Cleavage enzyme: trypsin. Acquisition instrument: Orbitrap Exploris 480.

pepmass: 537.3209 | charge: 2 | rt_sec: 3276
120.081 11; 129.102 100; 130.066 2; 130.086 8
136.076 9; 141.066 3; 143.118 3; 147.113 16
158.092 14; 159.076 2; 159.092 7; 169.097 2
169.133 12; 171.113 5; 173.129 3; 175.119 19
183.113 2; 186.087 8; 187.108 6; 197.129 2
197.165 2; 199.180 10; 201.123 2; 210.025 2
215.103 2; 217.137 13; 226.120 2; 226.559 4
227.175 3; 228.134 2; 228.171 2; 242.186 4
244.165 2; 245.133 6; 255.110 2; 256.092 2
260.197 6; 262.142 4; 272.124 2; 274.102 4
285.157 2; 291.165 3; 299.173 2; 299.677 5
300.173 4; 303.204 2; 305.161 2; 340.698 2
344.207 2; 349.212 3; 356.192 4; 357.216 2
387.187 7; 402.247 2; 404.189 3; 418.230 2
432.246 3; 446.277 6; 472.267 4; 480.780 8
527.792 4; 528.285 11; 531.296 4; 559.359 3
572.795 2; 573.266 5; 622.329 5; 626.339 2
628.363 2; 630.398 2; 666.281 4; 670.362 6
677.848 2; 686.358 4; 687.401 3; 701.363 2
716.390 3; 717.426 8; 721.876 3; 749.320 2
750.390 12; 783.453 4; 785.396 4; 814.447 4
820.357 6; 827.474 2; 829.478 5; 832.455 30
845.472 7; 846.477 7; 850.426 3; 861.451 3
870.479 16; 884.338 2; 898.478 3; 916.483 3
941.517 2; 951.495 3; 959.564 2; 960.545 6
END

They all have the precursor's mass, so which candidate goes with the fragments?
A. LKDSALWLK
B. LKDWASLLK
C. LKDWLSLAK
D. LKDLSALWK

LKDSALWLK, labeled A. Series b and y, matched ions: 13 for A, 10 for B, 7 for C and 9 for D.

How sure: 0.99
Labelled peaks:
129.102: y1-18
130.086: y1-17
147.113: y1
159.092: imm W
242.186: b2
256.092: internal-DSA-18
260.197: y2
274.102: internal-DSA
357.216: b3
387.187: internal-DSAL
446.277: y3
472.267: y8-17^2
480.780: y8^2
559.359: y4
628.363: b6
630.398: y5
717.426: y6
814.447: b7
832.455: y7
960.545: y8